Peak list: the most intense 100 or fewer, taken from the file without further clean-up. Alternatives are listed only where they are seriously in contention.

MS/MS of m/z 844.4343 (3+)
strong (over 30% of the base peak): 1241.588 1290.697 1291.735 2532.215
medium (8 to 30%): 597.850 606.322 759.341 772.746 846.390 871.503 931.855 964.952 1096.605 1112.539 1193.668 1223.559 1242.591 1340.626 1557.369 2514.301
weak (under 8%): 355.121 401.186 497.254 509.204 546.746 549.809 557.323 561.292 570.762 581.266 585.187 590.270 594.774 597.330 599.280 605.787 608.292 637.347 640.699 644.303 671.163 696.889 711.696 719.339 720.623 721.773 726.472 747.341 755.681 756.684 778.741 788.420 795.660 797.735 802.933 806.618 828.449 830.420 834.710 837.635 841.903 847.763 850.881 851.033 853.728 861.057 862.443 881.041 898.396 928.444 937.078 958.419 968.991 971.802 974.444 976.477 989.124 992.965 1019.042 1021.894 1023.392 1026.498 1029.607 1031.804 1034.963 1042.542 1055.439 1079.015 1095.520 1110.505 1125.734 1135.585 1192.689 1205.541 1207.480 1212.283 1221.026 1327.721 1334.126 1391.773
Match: [Acetyl]-SSYQQKQTFTPPPQLQQQQVK (prob. 90%)
Mods: acetylation on the N-terminus | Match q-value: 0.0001 | Protein match: Small proline-rich protein 3 (SPRR3, Q9UBC9) | Position in protein: 2-22 | Precursor neutral mass: 2530.281 Da | Order not fixed by the main ion series: S1-F9, P13-Q14, L15-K21
Ion assignments:
m/z 570.762: b9++
m/z 597.330: y10++
m/z 637.347: y11-NH3++
m/z 747.341: b6-NH3
m/z 871.503: y7
m/z 1096.605: y9
m/z 1193.668: y10
m/z 1223.559: b10-H2O
m/z 1241.588: b10
m/z 1242.591: b10 isotope
m/z 1290.697: y11
m/z 1391.773: y12

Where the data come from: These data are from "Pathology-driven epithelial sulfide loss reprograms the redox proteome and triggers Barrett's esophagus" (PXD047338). Sample from Homo sapiens. The sample: material: esophageal biopsy. Peptides were generated by digestion with trypsin. Note that the instrument was timsTOF Pro 2.